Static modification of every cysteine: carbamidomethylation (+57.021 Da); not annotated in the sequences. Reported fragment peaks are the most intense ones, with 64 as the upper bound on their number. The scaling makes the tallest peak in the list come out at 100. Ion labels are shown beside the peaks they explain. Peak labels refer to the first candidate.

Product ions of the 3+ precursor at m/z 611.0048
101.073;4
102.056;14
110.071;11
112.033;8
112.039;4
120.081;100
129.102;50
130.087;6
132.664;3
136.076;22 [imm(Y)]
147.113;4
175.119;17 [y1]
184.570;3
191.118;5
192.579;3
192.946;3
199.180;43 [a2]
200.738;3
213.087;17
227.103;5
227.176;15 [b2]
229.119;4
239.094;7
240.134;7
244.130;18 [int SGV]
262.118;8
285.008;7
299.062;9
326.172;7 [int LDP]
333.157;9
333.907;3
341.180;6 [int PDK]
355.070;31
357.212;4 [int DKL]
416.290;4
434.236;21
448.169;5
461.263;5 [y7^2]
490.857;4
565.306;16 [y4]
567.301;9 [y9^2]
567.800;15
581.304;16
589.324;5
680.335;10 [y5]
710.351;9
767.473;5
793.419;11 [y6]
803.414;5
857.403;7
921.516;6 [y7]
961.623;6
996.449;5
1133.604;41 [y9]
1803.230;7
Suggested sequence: ILSGVLDPDKLDYLNR (prob. 0.45); else LLSGVLDPDKLDYLNR (prob. 0.45)
Observed mass: 1829.993 Da

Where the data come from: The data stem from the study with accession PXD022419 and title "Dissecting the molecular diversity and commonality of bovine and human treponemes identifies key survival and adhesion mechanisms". Sample conditions: organism: Treponema pedis; material: cell pellet. The digestion used trypsin. Recorded on Q Exactive.